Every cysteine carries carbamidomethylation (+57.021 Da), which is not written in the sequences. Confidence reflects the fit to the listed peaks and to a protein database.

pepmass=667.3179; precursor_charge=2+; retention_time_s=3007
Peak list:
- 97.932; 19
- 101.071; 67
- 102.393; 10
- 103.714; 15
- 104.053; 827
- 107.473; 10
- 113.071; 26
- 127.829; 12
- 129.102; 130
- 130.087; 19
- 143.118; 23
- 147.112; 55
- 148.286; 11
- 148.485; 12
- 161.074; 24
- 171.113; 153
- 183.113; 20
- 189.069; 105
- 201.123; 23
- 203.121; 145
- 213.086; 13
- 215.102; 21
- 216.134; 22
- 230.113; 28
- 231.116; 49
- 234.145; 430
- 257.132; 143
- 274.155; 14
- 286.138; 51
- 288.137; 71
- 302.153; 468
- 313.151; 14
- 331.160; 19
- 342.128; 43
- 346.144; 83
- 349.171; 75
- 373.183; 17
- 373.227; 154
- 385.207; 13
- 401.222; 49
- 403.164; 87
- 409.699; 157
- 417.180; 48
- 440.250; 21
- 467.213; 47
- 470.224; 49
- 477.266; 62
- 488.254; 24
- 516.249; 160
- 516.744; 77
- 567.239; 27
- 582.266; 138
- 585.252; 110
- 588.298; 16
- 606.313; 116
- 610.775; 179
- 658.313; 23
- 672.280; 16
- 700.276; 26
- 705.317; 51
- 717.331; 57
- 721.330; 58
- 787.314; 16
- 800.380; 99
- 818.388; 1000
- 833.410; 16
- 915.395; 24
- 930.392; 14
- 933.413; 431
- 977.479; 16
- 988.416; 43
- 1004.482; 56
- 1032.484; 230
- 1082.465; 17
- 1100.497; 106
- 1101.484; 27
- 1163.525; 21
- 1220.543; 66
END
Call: LGMVDPDEKDSK
Confidence: confident, 99%
Not ruled out: none
PTMs: none | Calculated mass: 1332.6231 Da | Explained intensity: 87% | Cleavages seen: 11 of 11 | Protein match: Thioredoxin domain-containing protein (NEMVEDRAFT_v1g234225, A7RMT9) | Location: 113-124 | Taxon: Nematostella vectensis
Ions assigned:
y1 147.112
y2 234.145
y3 349.171
y4 477.266
y5 606.313
y6 721.330
y7 818.388
y7^2+ 409.699
y8 933.413
y8^2+ 467.213
y9 1032.484
y9^2+ 516.744
y10 1163.525
y10^2+ 582.266
y11 1220.543
y11^2+ 610.775
b2 171.113
b3 302.153
b4 401.222
b5 516.249
b10 1100.497
y1-H2O 129.102
y1-NH3 130.087
y2-H2O 216.134
y3-H2O 331.160
y5-H2O 588.298
y7-H2O 800.380
y8-H2O 915.395
a2 143.118
a3 274.155
a4 373.227
a5 488.254
precursor-H2O^2+ 658.313
internal GM-CO 161.074
internal GM 189.069
internal MV-CO 203.121
internal DP 213.086
internal VD 215.102
internal MV 231.116
internal GMV 288.137
internal PDE 342.128
internal MVD 346.144
internal GMVD 403.164
internal PDEK 470.224
internal PDEKD 585.252
internal PDEKDS 672.280
immonium M 104.053

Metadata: The sample comes from Nematostella vectensis. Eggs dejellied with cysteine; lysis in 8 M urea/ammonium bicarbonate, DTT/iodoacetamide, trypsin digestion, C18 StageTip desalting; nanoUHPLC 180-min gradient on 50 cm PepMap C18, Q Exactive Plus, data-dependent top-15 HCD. Protein digestion was performed with trypsin. Note that fragmentation was by HCD.